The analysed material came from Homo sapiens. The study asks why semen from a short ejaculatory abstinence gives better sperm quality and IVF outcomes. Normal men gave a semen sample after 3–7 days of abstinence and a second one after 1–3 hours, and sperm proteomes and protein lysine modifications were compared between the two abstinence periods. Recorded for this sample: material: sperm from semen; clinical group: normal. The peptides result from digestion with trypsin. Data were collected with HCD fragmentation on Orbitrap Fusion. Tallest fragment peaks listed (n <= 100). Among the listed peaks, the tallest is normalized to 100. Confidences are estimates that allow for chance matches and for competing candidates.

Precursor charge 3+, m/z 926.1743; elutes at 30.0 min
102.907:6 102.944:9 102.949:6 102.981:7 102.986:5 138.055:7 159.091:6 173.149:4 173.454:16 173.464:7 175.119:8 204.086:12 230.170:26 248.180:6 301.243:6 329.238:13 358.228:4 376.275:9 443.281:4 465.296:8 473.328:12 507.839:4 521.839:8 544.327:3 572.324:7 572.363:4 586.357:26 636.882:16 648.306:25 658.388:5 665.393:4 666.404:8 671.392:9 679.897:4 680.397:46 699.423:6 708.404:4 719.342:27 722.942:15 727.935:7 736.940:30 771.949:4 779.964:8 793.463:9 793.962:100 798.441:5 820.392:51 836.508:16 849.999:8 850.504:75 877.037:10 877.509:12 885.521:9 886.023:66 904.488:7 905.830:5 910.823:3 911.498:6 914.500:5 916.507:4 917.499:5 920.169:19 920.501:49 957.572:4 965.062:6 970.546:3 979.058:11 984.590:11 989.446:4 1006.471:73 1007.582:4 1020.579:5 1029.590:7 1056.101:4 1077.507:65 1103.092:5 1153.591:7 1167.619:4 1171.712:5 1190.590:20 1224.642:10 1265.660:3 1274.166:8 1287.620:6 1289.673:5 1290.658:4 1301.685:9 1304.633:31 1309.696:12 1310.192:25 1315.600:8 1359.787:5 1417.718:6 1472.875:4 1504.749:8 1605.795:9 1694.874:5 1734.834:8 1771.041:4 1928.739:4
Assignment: [TMT6plex]-VNEK[TMT6plex]IETSINLAWTAGSNNTR
Estimated probability: 99%
Competing matches: none close
Mass error: +3.2 ppm
Share of listed intensity explained: 71%
Bonds covered: 16 of 20
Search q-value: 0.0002
Observed mass: 2775.501 Da
Residues the ladder does not order: G16-T20
Annotation: 159.091 is imm. W | 175.119 is y1 | 230.170 is cleaved tag | 301.243 is a1 | 329.238 is b1 | 443.281 is b2 | 465.296 is b4^2 | 521.839 is b5^2 | 544.327 is a3 | 572.324 is b3 | 586.357 is b6^2 | 636.882 is b7^2 | 648.306 is y6 | 671.392 is b8-18^2 | 680.397 is b8^2 | 719.342 is y7 | 727.935 is b9-18^2 | 736.940 is b9^2 | 793.962 is b10^2 | 820.392 is y8 | 850.504 is b11^2 | 877.509 is b12-17^2 | 886.023 is b12^2 | 920.169 is parent-18^3 | 920.501 is parent-17^3 | 970.546 is b13-17^2 | 979.058 is b13^2 | 989.446 is y9-17 | 1006.471 is y9 | 1020.579 is b14-18^2 | 1029.590 is b14^2 | 1056.101 is b15-18^2 | 1077.507 is y10 | 1103.092 is y18^2 | 1167.619 is y19^2 | 1171.712 is b6 | 1190.590 is y11 | 1224.642 is y20^2 | 1304.633 is y12 | 1359.787 is b8 | 1417.718 is y13 | 1472.875 is b9 | 1504.749 is y14 | 1605.795 is y15 | 1734.834 is y16 | 1771.041 is b12